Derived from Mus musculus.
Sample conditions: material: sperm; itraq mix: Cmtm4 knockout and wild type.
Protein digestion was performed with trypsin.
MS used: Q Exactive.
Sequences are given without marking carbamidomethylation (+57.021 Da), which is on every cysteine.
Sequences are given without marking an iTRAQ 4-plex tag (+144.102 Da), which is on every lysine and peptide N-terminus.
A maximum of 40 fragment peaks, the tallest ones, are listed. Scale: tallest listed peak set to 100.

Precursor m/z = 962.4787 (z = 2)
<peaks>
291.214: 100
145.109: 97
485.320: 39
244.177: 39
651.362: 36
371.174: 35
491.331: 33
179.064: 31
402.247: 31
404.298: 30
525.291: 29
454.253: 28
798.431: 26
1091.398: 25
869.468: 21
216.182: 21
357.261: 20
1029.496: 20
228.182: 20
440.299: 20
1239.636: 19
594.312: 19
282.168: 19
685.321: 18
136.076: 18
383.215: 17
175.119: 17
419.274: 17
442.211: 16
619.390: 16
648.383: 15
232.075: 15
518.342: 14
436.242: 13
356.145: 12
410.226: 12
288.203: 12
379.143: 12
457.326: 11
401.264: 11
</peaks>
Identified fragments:
* 291.214 = y1
* 404.298 = y2
* 491.331 = y3
* 651.362 = y4
* 798.431 = y5
* 869.468 = y6
* 1029.496 = y7
* 1239.636 = y9
* 282.168 = b1
* 383.215 = b2
* 454.253 = b3
* 525.291 = b4
* 685.321 = b5
* 436.242 = b3-H2O
* 232.075 = internal AC
* 371.174 = internal CPL
* 379.143 = internal CAF
* 442.211 = internal ACPL
* 145.109 = tag ion
Proposed sequence: HTAACPLCAFCSLK
ID confidence: 99%
Lower-ranked matches: nothing close
Elemental formula: C77[13C]6H134N22[15N]2O22S3
Precursor error: +1.0 ppm
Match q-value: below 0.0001
From protein: Acrosin-binding protein (Acrbp, Q3V140)
Position in protein: 365-378
Organism: Mus musculus
Order not shown by the fragments: P6-L7